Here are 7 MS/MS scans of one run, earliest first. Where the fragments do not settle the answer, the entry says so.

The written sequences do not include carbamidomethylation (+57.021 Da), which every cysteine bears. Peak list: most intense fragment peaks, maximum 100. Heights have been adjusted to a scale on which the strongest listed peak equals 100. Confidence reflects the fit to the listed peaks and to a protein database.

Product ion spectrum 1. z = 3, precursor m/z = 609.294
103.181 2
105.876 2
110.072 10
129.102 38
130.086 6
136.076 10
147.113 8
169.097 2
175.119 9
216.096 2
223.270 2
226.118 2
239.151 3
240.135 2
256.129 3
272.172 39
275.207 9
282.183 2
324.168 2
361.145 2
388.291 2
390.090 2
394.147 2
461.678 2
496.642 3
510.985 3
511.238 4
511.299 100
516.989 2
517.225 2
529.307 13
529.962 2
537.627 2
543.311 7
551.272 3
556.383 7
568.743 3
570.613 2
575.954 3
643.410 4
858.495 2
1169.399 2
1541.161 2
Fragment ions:
129.10 → y1-H2O
136.08 → Y immonium
110.07 → H immonium
275.21 → y2
147.11 → y1
556.38 → y5
130.09 → y1-NH3
643.41 → y6
239.15 → b2-H2O
551.27 → y9 2+
240.14 → b2-NH3
858.50 → y8
388.29 → y3
Proposed sequence: QKSDHGAY[Phospho]SQSPAIKK isolated at M+1
Estimated confidence: likely, 70%
Next best: QKS[Phospho]DHGAYSQSPAIKK isolated at M+1 [unlikely, 10%]; QKSDHGAYS[Phospho]QSPAIKK isolated at M+1 [unlikely, 5%]
Observed mass: 1824.860 Da (M+1 peak)

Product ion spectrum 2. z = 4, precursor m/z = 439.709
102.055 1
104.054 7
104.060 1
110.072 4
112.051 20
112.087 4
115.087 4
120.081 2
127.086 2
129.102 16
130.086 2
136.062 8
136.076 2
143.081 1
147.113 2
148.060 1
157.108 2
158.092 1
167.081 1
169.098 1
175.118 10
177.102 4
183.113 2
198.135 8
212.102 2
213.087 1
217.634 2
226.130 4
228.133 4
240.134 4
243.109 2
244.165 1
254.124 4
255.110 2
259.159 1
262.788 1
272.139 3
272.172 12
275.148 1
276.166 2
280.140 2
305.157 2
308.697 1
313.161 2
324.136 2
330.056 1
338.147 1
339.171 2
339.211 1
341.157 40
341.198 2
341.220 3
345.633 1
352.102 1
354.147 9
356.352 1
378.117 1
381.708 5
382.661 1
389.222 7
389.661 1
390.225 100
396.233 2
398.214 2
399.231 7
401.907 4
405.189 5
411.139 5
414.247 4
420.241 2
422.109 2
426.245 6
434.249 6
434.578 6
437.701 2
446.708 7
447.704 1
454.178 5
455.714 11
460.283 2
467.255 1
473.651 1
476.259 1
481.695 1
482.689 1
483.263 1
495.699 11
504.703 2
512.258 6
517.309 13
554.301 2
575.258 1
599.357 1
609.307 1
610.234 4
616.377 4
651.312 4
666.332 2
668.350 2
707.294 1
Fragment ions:
129.10 → y1-H2O
517.31 → y5
495.70 → b8-H2O 2+
455.71 → b8-H3PO4 2+
104.05 → M immonium
454.18 → b7 2+
405.19 → b7-H3PO4 2+
112.09 → R-NH3 immonium
110.07 → H immonium
616.38 → y6
120.08 → b2-NH3 2+
504.70 → b8 2+
130.09 → y1-NH3
324.14 → b5 2+
460.28 → y4
147.11 → y1
259.16 → y5 2+
102.06 → E immonium
599.36 → y6-NH3
275.15 → b5-H3PO4 2+
389.66 → b6 2+
308.70 → y6 2+
Proposed sequence: VRSHS[Phospho]METMVGGQKK isolated at M+1
Estimated confidence: likely, 65%
Next best: VRS[Phospho]HSMETMVGGQKK isolated at M+1 [unlikely, 25%]
Observed mass: 1754.807 Da (M+1 peak)

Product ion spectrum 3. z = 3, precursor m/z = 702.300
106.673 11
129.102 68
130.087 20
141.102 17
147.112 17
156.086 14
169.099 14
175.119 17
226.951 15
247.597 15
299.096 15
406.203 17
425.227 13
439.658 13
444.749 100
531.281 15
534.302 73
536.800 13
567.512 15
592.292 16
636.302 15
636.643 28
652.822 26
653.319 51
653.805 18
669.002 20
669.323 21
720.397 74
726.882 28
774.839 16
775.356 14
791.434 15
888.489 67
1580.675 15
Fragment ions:
444.75 → y9 2+
720.40 → y7
534.30 → y5
129.10 → y1-H2O
888.49 → y9
130.09 → y1-NH3
147.11 → y1
141.10 → int(PA-CO)
791.43 → y8
299.10 → b4-H3PO4
169.10 → int(PA)
536.80 → y11 2+
Proposed sequence: GGS[Phospho]DGTPRGS[Phospho]PSPASVSSGRK isolated at M+1
Estimated confidence: unlikely, 30%
Next best: GGSDGTPRGS[Phospho]PS[Phospho]PASVSSGRK isolated at M+1 [unlikely, 15%]; GGS[Phospho]DGTPRGSPS[Phospho]PASVSSGRK isolated at M+1 [unlikely, 15%]; GGSDGT[Phospho]PRGS[Phospho]PSPASVSSGRK isolated at M+1 [unlikely, 15%]
Observed mass: 2103.878 Da (M+1 peak)

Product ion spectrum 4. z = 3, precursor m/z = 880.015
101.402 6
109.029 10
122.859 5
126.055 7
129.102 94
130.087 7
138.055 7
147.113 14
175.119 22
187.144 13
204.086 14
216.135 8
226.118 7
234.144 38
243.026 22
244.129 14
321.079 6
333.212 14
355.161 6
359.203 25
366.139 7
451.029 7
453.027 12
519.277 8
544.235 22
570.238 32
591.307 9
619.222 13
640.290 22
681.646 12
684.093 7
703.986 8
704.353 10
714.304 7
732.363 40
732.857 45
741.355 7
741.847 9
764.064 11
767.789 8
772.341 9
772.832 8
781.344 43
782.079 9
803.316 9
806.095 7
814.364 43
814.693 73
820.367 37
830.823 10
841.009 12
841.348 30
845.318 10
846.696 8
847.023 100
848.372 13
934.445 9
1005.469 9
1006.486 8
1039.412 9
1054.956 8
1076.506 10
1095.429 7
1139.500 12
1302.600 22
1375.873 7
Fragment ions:
847.02 → precursor-H3PO4 3+
129.10 → y1-H2O
234.14 → y2
544.24 → b5
1302.60 → y14
147.11 → y1
244.13 → b2
333.21 → y3
619.22 → b11-H3PO4 2+
1076.51 → y12
704.35 → y8
845.32 → b8
934.45 → y10
803.32 → b15-H3PO4 2+
1039.41 → b21-H3PO4 2+
1005.47 → y11
767.79 → b14-H3PO4 2+
519.28 → y5
216.14 → a2
226.12 → b2-H2O
130.09 → y1-NH3
355.16 → b3-NH3
Proposed sequence: KDQGDGEDS[Phospho]RS[Phospho]PEAATEGGAGEVSK isolated at M+1
Estimated confidence: confident, 99%
Backbone bonds with an ion: 12 of 24; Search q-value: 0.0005; Observed mass: 2637.023 Da (M+1 peak); Residues the ladder does not order: K1-D2, Q3-D5, G6-D8, S9-S11, P12-E13, T16-E17, G18-A20, G21-E22

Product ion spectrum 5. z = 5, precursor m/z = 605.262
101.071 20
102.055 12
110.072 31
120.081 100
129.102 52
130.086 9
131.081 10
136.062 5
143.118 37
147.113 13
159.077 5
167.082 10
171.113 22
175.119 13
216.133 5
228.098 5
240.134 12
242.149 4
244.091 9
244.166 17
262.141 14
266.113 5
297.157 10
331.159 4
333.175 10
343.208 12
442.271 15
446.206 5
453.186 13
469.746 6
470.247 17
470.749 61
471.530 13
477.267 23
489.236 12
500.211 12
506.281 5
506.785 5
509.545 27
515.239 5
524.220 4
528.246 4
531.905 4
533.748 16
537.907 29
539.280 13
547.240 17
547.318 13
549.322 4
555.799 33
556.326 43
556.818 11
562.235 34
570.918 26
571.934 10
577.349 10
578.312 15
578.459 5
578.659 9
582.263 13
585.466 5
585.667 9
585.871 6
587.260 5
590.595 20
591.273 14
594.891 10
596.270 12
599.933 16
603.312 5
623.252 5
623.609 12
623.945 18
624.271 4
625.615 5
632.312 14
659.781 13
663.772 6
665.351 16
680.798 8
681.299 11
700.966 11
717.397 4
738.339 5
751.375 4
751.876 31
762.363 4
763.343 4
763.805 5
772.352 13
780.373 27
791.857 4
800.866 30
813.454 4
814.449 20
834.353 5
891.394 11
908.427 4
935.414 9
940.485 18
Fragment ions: none
Proposed sequence: no confident match
Observed mass: 3021.274 Da

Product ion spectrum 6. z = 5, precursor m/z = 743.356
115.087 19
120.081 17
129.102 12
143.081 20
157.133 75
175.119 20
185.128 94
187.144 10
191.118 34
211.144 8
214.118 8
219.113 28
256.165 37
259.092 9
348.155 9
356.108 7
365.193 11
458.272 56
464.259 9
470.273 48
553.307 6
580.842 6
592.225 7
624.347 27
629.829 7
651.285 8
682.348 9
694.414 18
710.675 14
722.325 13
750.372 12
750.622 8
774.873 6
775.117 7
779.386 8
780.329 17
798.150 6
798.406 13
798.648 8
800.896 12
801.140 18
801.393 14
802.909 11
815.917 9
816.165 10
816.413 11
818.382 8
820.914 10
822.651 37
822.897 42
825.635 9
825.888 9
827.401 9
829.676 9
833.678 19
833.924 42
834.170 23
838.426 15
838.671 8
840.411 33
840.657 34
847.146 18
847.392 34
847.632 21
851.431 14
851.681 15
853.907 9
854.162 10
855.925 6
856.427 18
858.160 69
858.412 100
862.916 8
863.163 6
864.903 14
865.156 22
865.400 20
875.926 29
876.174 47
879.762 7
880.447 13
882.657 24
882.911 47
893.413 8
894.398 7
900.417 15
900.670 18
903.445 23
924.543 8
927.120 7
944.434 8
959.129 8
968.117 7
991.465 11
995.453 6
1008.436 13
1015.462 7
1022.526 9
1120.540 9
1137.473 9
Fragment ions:
185.13 → b2
157.13 → a2
458.27 → y4
256.17 → b3
624.35 → y6-H3PO4
175.12 → y1
722.33 → y6
Proposed sequence: IAAASSDLYLRPGSEQPGRPGSHGYVRS[Phospho]PS[Phospho]PSVR isolated at M+1
Estimated confidence: possible, 40%
Next best: IAAASSDLYLRPGSEQPGRPGS[Phospho]HGYVRSPS[Phospho]PSVR isolated at M+1 [unlikely, 10%]
Observed mass: 3711.744 Da (M+1 peak)

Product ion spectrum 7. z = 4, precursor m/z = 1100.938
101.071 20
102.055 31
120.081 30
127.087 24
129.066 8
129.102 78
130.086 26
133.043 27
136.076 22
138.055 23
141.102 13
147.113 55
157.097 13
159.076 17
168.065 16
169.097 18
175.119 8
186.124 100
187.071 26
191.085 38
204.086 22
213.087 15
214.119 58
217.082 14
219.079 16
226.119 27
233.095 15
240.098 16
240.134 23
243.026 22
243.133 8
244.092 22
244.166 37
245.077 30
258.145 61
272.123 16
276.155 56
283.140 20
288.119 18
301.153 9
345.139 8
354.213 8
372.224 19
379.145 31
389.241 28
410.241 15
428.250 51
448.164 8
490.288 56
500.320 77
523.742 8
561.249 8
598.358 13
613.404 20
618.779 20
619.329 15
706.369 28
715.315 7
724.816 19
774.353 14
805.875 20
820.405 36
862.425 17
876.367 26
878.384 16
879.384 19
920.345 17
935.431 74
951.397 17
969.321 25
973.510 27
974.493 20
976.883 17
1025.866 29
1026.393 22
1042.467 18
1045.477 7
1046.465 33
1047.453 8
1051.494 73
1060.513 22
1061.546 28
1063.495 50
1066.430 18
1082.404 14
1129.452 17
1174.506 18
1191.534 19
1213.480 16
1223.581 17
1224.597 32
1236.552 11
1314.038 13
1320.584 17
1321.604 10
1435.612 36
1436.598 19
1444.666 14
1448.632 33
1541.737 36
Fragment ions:
186.12 → a2
129.10 → y1-H2O
935.43 → y8
258.15 → y2-H2O
214.12 → b2
490.29 → y4
276.16 → y2
147.11 → y1
1063.50 → y9
820.41 → y7
1435.61 → y12
1046.47 → y9-NH3
102.06 → E immonium
120.08 → F immonium
1025.87 → b17-H3PO4 2+
706.37 → y6
389.24 → y3
130.09 → y1-NH3
969.32 → b16-H3PO4 2+
136.08 → Y immonium
244.09 → int(GEG)
283.14 → b3-H2O
101.07 → Q immonium
1191.53 → y10
1066.43 → b9
288.12 → int(TGE)
1174.51 → y10-NH3
951.40 → b8
1320.58 → y11
272.12 → int(GVD)
1213.48 → b10
619.33 → y5
1082.40 → b18-H3PO4 2+
301.15 → b3
345.14 → int(TGEG)
523.74 → y9-NH3 2+
1045.48 → y9-H2O
Proposed sequence: NVSYKEDDDFET[Phospho]DS[Phospho]DDLIEMTGEGVDEQQDNSETIEK isolated at M+1
Estimated confidence: likely, 70%
Next best: NVSYKEDDDFETDS[Phospho]DDLIEMT[Phospho]GEGVDEQQDNSETIEK isolated at M+1 [unlikely, 15%]; NVSYKEDDDFET[Phospho]DSDDLIEMT[Phospho]GEGVDEQQDNSETIEK isolated at M+1 [unlikely, 10%]
Observed mass: 4399.723 Da (M+1 peak)

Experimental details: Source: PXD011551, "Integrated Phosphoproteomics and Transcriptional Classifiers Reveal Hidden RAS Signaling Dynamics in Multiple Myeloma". Derived from Homo sapiens. Experimental condition: health: multiple myeloma; strain: AMO-1; extract: phosphopeptide enrichment (Fe3+-IMAC). Proteolysis: trypsin. Instrument: Q Exactive Plus; fragmentation: HCD.